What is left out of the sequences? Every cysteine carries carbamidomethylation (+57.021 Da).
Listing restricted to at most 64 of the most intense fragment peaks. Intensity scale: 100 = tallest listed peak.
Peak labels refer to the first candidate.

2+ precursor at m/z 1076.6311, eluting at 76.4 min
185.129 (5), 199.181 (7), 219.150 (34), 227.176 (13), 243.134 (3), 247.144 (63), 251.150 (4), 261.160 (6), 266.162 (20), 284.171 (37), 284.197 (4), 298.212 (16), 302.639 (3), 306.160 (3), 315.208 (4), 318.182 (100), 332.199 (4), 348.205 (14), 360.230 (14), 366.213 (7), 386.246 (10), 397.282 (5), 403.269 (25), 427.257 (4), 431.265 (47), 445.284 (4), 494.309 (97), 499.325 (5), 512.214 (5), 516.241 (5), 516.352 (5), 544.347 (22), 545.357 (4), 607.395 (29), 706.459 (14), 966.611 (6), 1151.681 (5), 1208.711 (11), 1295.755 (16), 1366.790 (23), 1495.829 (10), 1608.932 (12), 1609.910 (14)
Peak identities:
- y2 +HK, 284.171
- y4 +PL, 494.309
- y5 +L, 607.395
- y6 +V, 706.459
- y8 +FL, 966.611
- y11 +GGA, 1151.681
- y12 +G, 1208.711
- y13 +S, 1295.755
- y14 +A, 1366.790
- y15 +E, 1495.829
- y16 +I, 1608.932
- b2 +FV, 247.144
- b3 +A, 318.182
- b4 +I, 431.265
- b5 +I, 544.347
- y2-H2O, 266.162
- a2, 219.150
- a4, 403.269
- a5, 516.352
- int(AI), 185.129
- int(II-CO), 199.181
- int(II), 227.176
- int(IE), 243.134
- int(LH), 251.150
- int(FL), 261.160
- int(VAI), 284.197
- int(AII), 298.212
- int(AFL), 332.199
- int(PLH), 348.205
- int(FLV), 360.230
- int(VAII), 397.282
- int(IIEA), 427.257
Ranked matches:
1. FVAIIIEASGGGAFLVLPLHK (confidence 99%)
Mods: none; Elemental formula: C104H166N24O25; Theoretical neutral mass: 2151.2456 Da; Precursor error: +1.0 ppm; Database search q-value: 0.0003; Observed mass: 2151.248 Da; Order taken from the database: F1-V2, G11-A13, F14-L15, P18-L19, H20-K21

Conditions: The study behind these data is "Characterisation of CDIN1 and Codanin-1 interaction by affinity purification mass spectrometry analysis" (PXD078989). Sample species: Homo sapiens. Experimental condition: strain: HUDEP-2. The peptides result from digestion with trypsin. Instrument: Q Exactive (fragmentation by HCD).